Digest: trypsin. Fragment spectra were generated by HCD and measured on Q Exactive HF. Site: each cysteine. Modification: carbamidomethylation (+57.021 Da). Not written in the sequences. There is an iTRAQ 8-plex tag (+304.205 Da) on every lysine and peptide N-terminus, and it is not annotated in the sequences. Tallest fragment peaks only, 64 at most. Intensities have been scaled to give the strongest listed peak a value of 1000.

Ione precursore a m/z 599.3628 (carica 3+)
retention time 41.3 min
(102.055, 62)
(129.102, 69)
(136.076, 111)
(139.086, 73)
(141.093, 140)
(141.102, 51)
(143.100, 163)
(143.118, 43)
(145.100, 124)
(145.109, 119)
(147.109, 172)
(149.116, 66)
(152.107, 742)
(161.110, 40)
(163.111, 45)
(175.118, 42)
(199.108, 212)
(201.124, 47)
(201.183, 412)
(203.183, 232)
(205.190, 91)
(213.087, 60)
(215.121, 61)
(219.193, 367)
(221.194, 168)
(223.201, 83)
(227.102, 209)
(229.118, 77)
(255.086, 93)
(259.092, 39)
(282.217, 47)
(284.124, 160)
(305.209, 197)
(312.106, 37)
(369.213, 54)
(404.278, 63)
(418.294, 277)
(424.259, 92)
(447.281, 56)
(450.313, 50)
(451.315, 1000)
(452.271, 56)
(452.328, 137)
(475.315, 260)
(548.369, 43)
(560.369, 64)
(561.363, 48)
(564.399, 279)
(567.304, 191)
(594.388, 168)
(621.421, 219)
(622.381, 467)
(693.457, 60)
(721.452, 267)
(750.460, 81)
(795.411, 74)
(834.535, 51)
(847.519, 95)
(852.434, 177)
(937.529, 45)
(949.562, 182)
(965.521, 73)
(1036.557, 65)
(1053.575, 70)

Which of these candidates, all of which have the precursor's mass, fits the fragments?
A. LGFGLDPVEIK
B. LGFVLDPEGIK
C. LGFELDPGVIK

The answer is B.

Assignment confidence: 99%
What each peak is:
102.06 imm(E)
284.12 internal PEG
305.21 intact tag
418.29 b1
424.26 y5 2+
451.32 y1
475.32 b2
564.40 y2
594.39 a3
621.42 y3
622.38 b3
693.46 a4
721.45 b4
750.46 y4
834.54 b5
847.52 y5
949.56 b6